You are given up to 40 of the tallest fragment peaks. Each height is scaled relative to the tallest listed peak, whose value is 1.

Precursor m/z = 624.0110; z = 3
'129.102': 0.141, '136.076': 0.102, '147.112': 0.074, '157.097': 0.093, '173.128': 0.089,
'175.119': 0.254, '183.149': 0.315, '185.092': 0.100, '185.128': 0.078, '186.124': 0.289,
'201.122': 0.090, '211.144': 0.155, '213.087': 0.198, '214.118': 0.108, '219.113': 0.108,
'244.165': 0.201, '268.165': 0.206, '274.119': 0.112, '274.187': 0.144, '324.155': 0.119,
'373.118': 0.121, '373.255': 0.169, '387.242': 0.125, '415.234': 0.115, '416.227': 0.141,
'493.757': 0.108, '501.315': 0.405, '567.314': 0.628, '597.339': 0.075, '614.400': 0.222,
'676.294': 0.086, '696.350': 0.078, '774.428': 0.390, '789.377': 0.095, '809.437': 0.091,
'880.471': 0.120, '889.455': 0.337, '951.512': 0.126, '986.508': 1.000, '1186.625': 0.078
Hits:
* VGLPIGFSLPDC(cam)LQVVR (prob. 99%)
Modified residues: carbamidomethylation on C12
Chemical formula: C85H140N22O23S
Precursor mass error: -3.8 ppm
From protein: Ubiquitin-associated protein 1 (UBAP1, Q9NZ09)
Position in protein: 34-50
Residues whose order the peaks leave open: V1-G2, L3-F7, S8-L9
Marked peaks: 129.102 [a2] | 157.097 [b2] | 173.128 [int(SL-CO)] | 175.119 [y1] | 183.149 [int(LP-CO)] | 185.092 [int(PD-CO)] | 201.122 [int(SL)] | 211.144 [int(LP)] | 213.087 [int(PD)] | 268.165 [int(GLP)] | 274.187 [y2] | 373.118 [int(PDC(cam))] | 373.255 [y3] | 415.234 [int(PIGF)] | 493.757 [y8²⁺] | 501.315 [y4] | 614.400 [y5] | 774.428 [y6] | 889.455 [y7] | 986.508 [y8] | 1186.625 [y10]

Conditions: organism=Homo sapiens. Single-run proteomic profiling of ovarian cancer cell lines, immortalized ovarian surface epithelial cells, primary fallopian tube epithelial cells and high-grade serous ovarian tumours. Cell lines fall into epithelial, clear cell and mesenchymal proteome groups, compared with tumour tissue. The digestion used trypsin. The peptide ions were fragmented by HCD.